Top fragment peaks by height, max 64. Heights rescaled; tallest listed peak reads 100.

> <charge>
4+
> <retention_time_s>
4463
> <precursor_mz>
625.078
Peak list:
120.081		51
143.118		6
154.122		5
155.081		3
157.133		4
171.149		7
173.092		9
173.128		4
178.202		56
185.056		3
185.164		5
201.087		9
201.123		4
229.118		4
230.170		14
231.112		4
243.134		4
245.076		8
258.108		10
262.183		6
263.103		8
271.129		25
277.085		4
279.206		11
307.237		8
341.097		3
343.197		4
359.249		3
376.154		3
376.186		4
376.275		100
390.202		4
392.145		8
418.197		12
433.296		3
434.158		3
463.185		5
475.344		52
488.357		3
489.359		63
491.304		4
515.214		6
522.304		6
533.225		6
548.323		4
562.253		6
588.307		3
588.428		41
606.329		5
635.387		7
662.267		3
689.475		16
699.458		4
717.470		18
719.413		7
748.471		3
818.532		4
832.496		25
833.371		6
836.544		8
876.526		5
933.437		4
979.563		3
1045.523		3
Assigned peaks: 376.275 = y1 +K(tmt), 489.359 = y2 +L, 588.428 = y3 +V, 689.475 = y4 +T, 836.544 = y5 +F, 201.087 = b2 +AE, 258.108 = b3 +G, 833.371 = b8, 1045.523 = b10 +VI, 359.249 = y1-17, 818.532 = y5-18, 173.092 = a2, 173.128 = internal IS-28, 201.123 = internal IS, 229.118 = internal VE, 245.076 = internal ED, 277.085 = internal EM(ox), 376.154 = internal VEM(ox), 463.185 = internal SVEM(ox), 120.081 = imm. F, 230.170 = whole tag
First choice: AEGISVEM(ox)VIVEDDSAFTVLK(tmt), probability 0.90
Chemical formula: C107[13C]4H182N23[15N]O38S | Cleavages seen: 9 of 20 | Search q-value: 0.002 | Protein: Triokinase/FMN cyclase (Tkfc, Q8VC30) | Organism: Mus musculus | Measured neutral mass: 2496.283 Da

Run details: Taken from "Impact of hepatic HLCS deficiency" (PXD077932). Sampled organism(s): Mus musculus. Study of how liver-specific loss of the biotin ligase Hlcs, which removes all biotin-dependent carboxylation, changes the liver proteome. Livers of 24 h fasted Hlcs floxed mice injected with eGFP (control) or iCre virus were pooled in one TMT 10-plex set and fractionated into 24 fractions. Digestion of the proteins employed trypsin. Precursors were fragmented using HCD; instrument: Orbitrap Fusion Lumos.